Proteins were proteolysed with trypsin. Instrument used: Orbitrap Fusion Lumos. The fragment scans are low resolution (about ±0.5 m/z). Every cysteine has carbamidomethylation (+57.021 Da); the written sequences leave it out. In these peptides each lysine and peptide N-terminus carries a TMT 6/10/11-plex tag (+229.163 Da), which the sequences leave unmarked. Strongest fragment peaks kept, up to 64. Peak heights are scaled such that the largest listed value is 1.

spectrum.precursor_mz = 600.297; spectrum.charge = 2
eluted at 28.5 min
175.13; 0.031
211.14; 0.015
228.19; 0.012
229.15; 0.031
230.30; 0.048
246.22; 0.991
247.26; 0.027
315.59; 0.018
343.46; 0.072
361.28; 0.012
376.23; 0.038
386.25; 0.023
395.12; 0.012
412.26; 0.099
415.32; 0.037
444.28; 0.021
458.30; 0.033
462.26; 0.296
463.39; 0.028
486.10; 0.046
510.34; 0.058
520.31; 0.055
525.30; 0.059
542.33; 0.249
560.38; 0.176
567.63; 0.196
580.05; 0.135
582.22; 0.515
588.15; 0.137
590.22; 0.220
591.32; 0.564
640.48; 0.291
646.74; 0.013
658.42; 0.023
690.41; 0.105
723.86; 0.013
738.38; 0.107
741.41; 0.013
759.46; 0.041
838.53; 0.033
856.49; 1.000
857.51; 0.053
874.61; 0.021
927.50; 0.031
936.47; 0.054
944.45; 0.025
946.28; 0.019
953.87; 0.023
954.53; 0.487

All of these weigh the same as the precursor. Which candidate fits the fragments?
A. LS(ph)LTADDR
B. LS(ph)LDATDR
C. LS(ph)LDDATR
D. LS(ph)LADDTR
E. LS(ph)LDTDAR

LS(ph)LDTDAR, listed as E. Matching b and y ions: 5 for A, 7 for B, 7 for C, 5 for D and 10 for E.

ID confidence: very high, 99%
Peak identities: 175.13 (y1), 246.22 (y2), 361.28 (y3), 462.26 (y4), 690.41 (y6), 343.46 (b1), 510.34 (b2), 738.38 (b4), 954.53 (b6), 228.19 (y2-H2O), 229.15 (y2-NH3), 444.28 (y4-H2O), 560.38 (y5-NH3), 759.46 (y7-H3PO4), 412.26 (b2-H3PO4), 525.30 (b3-H3PO4), 640.48 (b4-H3PO4), 741.41 (b5-H3PO4), 856.49 (b6-H3PO4), 936.47 (b6-H2O), 927.50 (b7-H3PO4), 591.32 (parent-H2O 2+), 463.39 (y4 13C)